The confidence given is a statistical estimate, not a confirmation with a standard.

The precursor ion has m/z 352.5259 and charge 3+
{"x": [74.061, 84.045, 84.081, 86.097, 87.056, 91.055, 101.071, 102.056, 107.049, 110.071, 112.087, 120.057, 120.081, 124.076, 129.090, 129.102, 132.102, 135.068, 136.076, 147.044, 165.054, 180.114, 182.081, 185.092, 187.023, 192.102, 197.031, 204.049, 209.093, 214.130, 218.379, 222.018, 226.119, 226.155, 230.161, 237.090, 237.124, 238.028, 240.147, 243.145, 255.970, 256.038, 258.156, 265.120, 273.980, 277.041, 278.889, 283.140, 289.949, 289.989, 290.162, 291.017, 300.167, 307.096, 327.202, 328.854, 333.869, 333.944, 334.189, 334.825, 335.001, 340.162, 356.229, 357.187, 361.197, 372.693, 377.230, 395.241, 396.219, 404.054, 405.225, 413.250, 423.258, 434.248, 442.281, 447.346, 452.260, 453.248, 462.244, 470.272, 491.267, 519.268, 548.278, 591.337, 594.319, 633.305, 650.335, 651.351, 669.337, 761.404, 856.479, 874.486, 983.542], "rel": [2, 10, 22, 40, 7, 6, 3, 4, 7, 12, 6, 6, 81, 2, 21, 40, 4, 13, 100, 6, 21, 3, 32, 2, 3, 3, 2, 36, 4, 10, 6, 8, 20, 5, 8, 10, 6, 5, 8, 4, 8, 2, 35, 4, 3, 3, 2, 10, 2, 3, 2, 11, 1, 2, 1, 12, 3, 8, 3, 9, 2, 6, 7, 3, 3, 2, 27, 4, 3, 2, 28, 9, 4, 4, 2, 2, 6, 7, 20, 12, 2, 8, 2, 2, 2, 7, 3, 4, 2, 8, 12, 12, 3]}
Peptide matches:
1. RTFGGNKLY 99%
Elemental formula: C48H74N14O13 | Calculated monoisotopic mass: 1054.5560 Da | Matched intensity: 54% | Bonds covered: 7 of 8 | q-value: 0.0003 | Protein match: Dihydroxyacetone phosphate acyltransferase (GNPAT, O15228) | Observed mass: 1054.556 Da
Marked peaks: 74.061 -> immonium T | 84.081 -> immonium K-17 | 86.097 -> immonium L/I | 87.056 -> immonium N | 112.087 -> immonium R-17 | 120.081 -> immonium F | 136.076 -> immonium Y | 182.081 -> y1 | 230.161 -> a2 | 240.147 -> b2-18 | 243.145 -> int NK | 258.156 -> b2 | 300.167 -> int GNK | 356.229 -> int NKL | 357.187 -> int GGNK | 372.693 -> b7-17^2 | 377.230 -> a3 | 405.225 -> b3 | 413.250 -> int GNKL | 423.258 -> y3 | 434.248 -> a4 | 462.244 -> b4 | 519.268 -> b5 | 594.319 -> y5 | 633.305 -> b6 | 651.351 -> y6 | 761.404 -> b7 | 856.479 -> b8-18 | 874.486 -> b8

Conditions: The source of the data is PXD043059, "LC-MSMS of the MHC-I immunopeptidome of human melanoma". Sample species: Homo sapiens. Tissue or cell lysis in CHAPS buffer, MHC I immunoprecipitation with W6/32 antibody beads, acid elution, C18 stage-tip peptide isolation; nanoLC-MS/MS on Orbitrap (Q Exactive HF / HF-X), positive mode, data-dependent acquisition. Experimental condition: extract: MHC class I immunoprecipitated peptides. Data were acquired on peptides that had not been treated with a protease.